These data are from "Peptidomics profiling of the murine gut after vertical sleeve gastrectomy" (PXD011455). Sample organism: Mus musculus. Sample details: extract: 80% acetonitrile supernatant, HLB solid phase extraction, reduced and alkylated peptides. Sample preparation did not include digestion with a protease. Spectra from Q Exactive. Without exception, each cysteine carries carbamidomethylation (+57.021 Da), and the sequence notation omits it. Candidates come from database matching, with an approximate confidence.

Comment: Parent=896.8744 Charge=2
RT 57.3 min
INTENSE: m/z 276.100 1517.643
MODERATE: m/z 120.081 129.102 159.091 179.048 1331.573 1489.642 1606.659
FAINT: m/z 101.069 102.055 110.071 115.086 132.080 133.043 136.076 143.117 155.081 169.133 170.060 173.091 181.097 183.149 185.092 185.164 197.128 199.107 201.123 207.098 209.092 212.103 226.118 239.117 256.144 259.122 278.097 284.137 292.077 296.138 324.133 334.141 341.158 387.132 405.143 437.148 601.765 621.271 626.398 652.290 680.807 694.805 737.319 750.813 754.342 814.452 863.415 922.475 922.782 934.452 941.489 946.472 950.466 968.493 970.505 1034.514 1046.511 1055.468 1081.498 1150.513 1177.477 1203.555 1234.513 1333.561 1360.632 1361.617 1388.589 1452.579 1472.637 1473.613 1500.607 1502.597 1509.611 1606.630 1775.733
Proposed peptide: WPGPCRPVMCFEPC
Match confidence: 99%
Other candidates: n/a
Modifications: only the fixed ones
Formula: C78H113N21O20S4
Calculated monoisotopic mass: 1791.7354 Da
Precursor mass error: -0.6 ppm
Intensity explained: 70%
Bond coverage: 10 of 13
Organism: Mus musculus
Precursor neutral mass: 1791.734 Da
Order not fixed by the main ion series: P4-R6, P7-V8
Marked peaks: y2 at 276.100 | b12 at 1517.643 | y1 at 179.048 | a12 at 1489.642 | y13 at 1606.659 | imm. F at 120.081 | imm. W at 159.091 | b12-NH3 at 1500.607 | y12 at 1509.611 | b9 at 1081.498 | b11 at 1388.589 | imm. C(cam) at 133.043 | y3-H2O at 387.132 | a2 at 256.144 | b8 at 950.466 | b2 at 284.137 | b3 at 341.158 | imm. E at 102.055 | b6 at 754.342 | y11 at 1452.579 | b11²⁺ at 694.805 | b10²⁺ at 621.271 | PG internal at 155.081 | PV-CO internal at 169.133 | b6-NH3 at 737.319 | b12-NH3²⁺ at 750.813 | PV internal at 197.128 | CFE internal at 437.148 | y3 at 405.143 | MC internal at 292.077